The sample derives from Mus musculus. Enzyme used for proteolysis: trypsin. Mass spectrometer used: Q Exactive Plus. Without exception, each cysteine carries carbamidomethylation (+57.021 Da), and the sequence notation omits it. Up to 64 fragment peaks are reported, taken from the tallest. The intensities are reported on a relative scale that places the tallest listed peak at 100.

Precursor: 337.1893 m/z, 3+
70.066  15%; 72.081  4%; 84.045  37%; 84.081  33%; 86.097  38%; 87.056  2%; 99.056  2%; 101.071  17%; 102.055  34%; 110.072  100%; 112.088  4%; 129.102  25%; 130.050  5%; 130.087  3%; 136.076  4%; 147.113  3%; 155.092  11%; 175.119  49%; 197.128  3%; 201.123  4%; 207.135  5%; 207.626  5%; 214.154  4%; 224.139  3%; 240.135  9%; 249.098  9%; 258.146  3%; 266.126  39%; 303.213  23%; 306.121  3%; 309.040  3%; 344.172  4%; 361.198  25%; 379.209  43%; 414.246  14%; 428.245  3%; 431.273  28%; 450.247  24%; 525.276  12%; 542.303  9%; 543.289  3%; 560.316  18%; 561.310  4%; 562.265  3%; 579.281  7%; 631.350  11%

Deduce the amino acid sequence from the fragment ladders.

The precursor at m/z 337.1893, charge 3+, has a neutral mass of 1008.546 Da.

Reading from the C-terminal end, the y series starts at water plus a proton (19.018):
y1 175.119: +156.101 = R
y2 303.213: +128.094 = K
y3 431.273: +128.060 = Q
y4 560.316: +129.043 = E
y5 631.350: +71.034 = A
Delta (MH+ - last y): 378.20 = a gap, not read here

Reading from the N-terminal end, the b series starts at a proton (1.007):
b2 266.126: +265.119 = tentatively H + Q, order unknown
b3 379.209: +113.083 = L/I
b4 450.247: +71.038 = A
b5 579.281: +129.034 = E
How far from the last b ion to MH+ minus water? 412.26 = a gap, not read here

From these steps alone: [265.119]LAEQKR. Mass does not tell L from I, so L stands for either.

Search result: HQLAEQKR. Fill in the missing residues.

- HQ: calculated 265.117, observed 265.119
Calculated mass 1008.546 Da; observed 1008.546 Da.

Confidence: confident, 99%
Annotated peaks: 175.119 [y1], 303.213 [y2], 431.273 [y3], 560.316 [y4], 631.350 [y5], 266.126 [b2], 379.209 [b3], 450.247 [b4], 579.281 [b5], 414.246 [y3-NH3], 207.626 [y3-NH3^2], 542.303 [y4-H2O], 543.289 [y4-NH3], 428.245 [y7-NH3^2], 249.098 [b2-NH3], 361.198 [b3-H2O], 562.265 [b5-NH3], 84.045 [imm(E-H2O)], 84.081 [imm(K-NH3)], 86.097 [imm(L/I)], 101.071 [imm(Q)], 102.055 [imm(E)], 110.072 [imm(H)], 112.088 [imm(R-NH3)]